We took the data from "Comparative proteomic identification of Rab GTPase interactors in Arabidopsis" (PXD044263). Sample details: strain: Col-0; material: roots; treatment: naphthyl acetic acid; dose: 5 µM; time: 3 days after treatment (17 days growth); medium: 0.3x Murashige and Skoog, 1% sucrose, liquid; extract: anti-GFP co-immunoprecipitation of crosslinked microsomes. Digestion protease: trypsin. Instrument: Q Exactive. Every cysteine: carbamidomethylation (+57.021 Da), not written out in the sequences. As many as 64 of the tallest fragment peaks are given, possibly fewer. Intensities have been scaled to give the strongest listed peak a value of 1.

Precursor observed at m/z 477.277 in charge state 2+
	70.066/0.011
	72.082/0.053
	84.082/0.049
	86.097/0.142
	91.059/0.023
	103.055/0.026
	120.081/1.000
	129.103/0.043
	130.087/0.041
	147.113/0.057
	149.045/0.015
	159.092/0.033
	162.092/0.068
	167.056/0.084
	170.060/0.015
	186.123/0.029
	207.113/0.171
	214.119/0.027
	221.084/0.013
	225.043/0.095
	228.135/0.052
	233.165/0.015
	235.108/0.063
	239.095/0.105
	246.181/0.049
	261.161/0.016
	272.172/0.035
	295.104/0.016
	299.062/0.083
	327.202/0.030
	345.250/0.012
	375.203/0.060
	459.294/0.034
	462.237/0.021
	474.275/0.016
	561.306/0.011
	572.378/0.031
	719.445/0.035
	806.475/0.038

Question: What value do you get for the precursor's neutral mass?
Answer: Result 952.539 Da; calc: (m/z − 1.00728) × 2.

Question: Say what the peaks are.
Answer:
147.11,y1 +K
246.18,y2 +V
345.25,y3 +V
459.29,y4 +N
572.38,y5 +L
719.45,y6 +F
806.48,y7 +S
235.11,b2 +FS
129.10,y1-H2O
130.09,y1-NH3
207.11,a2
186.12,int(NV-CO)
214.12,int(NV)
228.14,int(LN)
233.17,int(FL-CO)
261.16,int(FL)
327.20,int(LNV)
375.20,int(FLN)
462.24,int(SFLN)
474.28,int(FLNV)
72.08,imm(V)
84.08,imm(K-NH3)
86.10,imm(L/I)
120.08,imm(F)

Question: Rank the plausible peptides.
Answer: FSFLNVVK [near certain]

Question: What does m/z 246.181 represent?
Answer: m/z 246.181 is labelled y2, which refers to the last 2 residues (VK), charge 1+.

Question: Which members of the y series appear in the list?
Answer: y1, y2, y3, y4, y5, y6 and y7.